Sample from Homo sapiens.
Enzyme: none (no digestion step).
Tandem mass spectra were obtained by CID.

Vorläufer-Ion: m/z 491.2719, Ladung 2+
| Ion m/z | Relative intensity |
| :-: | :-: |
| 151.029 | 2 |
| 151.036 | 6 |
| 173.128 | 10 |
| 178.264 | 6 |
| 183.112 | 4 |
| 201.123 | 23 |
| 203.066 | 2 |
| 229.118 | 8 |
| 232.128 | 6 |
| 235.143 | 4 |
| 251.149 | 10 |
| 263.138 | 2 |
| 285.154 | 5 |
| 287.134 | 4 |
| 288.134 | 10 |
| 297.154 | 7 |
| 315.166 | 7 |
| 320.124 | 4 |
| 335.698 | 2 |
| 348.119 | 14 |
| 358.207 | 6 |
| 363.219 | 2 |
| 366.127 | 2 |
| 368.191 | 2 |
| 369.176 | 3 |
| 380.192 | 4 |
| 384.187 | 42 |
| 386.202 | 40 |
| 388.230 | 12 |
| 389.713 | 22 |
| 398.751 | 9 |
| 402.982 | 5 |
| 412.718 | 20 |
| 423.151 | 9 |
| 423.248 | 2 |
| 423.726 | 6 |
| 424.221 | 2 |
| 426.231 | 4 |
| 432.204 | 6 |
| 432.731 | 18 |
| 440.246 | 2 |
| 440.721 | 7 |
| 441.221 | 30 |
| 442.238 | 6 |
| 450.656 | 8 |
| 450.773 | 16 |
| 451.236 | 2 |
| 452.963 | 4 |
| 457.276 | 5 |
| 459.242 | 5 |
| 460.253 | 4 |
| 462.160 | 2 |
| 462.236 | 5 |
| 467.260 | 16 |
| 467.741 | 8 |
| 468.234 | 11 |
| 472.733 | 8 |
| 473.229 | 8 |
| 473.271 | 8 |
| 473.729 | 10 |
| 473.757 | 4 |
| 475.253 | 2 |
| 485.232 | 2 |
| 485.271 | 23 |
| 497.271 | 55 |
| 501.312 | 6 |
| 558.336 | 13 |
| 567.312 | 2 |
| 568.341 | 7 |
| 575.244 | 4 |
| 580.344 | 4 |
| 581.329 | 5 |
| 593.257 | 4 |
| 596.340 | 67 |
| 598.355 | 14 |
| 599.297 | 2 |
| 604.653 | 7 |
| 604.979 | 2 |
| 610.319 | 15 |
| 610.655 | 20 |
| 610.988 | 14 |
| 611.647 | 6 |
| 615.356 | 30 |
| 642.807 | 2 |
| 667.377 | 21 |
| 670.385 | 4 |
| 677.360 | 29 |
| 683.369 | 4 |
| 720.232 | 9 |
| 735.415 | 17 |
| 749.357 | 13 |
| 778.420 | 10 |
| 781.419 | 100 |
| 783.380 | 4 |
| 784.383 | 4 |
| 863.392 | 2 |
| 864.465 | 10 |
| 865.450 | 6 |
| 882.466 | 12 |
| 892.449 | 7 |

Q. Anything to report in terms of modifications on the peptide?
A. Negative.

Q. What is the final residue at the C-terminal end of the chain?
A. V, that is, valine.

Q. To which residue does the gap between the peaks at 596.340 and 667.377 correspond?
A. The spacing comes out at 71.037. That corresponds to alanine (A), residue mass 71.037.

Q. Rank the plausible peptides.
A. VTNAVLHEV [confident, 99%]

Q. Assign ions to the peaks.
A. 173.128 a2, 183.112 b2-H2O, 201.123 b2, 229.118 y2-H2O, 251.149 int LH, 285.154 int NAV, 287.134 int TNA, 297.154 b3-H2O, 315.166 b3, 358.207 a4, 368.191 b4-H2O, 369.176 b4-NH3, 380.192 int LHE, 384.187 y3, 386.202 b4, 423.726 b8-H2O^2, 424.221 b8-NH3^2, 432.731 b8^2, 457.276 a5, 467.260 b5-H2O, 485.271 b5, 497.271 y4, 580.344 b6-H2O, 581.329 b6-NH3, 596.340 y5, 598.355 b6, 667.377 y6, 735.415 b7, 781.419 y7, 882.466 y8
Probable second peptide in the scan: DSYGGLRNV, 2+, precursor 490.74. Ions: 203.066 b2, 232.128 y2, 366.127 b3, 388.230 y3, 423.151 b4, 501.312 y4, 558.336 y5, 593.257 b6, 615.356 y6, 749.357 b7, 778.420 y7, 865.450 y8